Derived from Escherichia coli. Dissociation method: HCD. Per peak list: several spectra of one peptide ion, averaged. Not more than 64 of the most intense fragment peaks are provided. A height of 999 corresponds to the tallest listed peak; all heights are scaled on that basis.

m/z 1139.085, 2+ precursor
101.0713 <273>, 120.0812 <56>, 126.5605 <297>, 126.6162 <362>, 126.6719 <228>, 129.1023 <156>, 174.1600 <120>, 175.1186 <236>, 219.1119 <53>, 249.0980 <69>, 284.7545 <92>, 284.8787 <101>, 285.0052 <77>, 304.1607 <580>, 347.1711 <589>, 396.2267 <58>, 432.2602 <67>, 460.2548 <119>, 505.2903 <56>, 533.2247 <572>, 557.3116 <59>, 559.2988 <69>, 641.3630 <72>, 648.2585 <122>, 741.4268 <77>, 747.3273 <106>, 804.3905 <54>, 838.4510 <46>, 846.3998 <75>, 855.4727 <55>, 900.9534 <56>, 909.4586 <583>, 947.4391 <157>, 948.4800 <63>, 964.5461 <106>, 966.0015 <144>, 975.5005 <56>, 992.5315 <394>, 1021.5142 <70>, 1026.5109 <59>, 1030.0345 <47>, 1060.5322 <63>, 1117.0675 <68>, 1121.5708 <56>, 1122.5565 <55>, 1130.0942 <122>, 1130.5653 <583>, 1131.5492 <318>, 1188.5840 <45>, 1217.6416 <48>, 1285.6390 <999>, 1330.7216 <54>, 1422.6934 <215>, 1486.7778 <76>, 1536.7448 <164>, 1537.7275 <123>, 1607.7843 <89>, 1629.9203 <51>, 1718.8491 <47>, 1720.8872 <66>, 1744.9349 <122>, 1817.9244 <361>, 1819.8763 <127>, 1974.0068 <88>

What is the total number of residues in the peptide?
The peptide has 21 residues.

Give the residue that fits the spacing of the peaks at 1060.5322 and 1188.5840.
A residue mass of 128.0586, that of glutamine (Q), matches the observed gap of 128.0518.

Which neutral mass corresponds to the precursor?
2276.155 Da. Working: subtract the proton mass 1.00728 from the m/z, then multiply by 2.

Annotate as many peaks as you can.
m/z 175.1186: y1
m/z 304.1607: y2
m/z 533.2247: y5
m/z 648.2585: y6
m/z 747.3273: y7
m/z 846.3998: y8
m/z 947.4391: y9
m/z 1060.5322: y10
m/z 1188.5840: y11
m/z 1285.6390: y12
m/z 1422.6934: y13
m/z 1536.7448: y14
m/z 1607.7843: y15
m/z 804.3905: y15²⁺
m/z 1817.9244: y17
m/z 909.4586: y17²⁺
m/z 966.0015: y18²⁺
m/z 1030.0345: y19²⁺
m/z 219.1119: b2
m/z 347.1711: b3
m/z 460.2548: b4
m/z 557.3116: b5
m/z 741.4268: b7
m/z 855.4727: b8
m/z 992.5315: b9
m/z 1217.6416: b11
m/z 1330.7216: b12
m/z 1629.9203: b15
m/z 1744.9349: b16
m/z 1974.0068: b19
m/z 900.9534: y17-NH3²⁺
m/z 1021.5142: y19-NH3²⁺
m/z 838.4510: b8-NH3
m/z 975.5005: b9-NH3
m/z 432.2602: a4
m/z 964.5461: a9
m/z 1130.5653: prec-NH3²⁺
m/z 396.2267: internal-PLAN
m/z 101.0713: imm Q
m/z 120.0812: imm F
m/z 1537.7275: y14 iso1

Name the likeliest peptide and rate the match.
FAQLPLANHPQITVVDGGDER [very strong]

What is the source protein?
2-C-methyl-D-erythritol 4-phosphate cytidylyltransferase (ispD, Q46893), residues 65 to 85.

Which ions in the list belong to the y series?
y1, y2, y5, y6, y7, y8, y9, y10, y11, y12, y13, y14, y15, y17, y18 and y19.